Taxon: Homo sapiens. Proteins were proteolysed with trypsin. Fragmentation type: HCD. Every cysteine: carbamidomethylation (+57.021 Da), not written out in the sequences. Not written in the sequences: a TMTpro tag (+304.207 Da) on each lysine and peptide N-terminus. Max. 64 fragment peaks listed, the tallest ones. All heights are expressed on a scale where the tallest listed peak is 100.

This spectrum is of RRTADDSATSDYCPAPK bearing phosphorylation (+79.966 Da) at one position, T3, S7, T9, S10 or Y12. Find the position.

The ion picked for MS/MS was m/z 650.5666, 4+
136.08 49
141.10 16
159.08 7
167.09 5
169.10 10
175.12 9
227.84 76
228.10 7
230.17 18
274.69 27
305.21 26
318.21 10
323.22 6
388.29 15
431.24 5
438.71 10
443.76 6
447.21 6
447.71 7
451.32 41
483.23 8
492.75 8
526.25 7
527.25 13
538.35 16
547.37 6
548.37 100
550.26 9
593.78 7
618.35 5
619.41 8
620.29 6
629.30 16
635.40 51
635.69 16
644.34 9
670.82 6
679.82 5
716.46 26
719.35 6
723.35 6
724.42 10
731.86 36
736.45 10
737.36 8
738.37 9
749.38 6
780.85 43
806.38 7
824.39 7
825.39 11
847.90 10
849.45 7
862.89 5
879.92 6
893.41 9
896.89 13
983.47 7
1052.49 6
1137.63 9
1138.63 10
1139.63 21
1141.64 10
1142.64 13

The site is T3: RRT(ph)ADDSATSDYCPAPK. Evidence: b5++ at 492.75 and b6++ at 550.26. Fits T3. Does not fit S7. A fit to b5++ at 492.75, b6++ at 550.26 and b8++ at 629.30 is obtained with T3 and not with T9. What is seen for b5++ at 492.75, b6++ at 550.26 and b8++ at 629.30 fits T3 and does not fit S10.

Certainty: 0.98
Explained peaks:
- imm(Y), 136.08
- int PA-CO, 141.10
- int SA, 159.08
- int PA, 169.10
- y2++, 274.69
- intact tag, 305.21
- b5-H3PO4++, 443.76
- y1, 451.32
- b5++, 492.75
- y2, 548.37
- b6++, 550.26
- b7++, 593.78
- y3, 619.41
- b8-H2O++, 620.29
- b8++, 629.30
- b9-H2O++, 670.82
- b9++, 679.82
- y4, 716.46
- b11-H3PO4++, 731.86
- b11++, 780.85
- b13-H3PO4++, 893.41
Probable second peptide in the scan: ETDSSSASAATPSK (3+, m/z 649.68): y2 538.35, y3 635.40, y4 736.45, b4 737.36, b5 824.39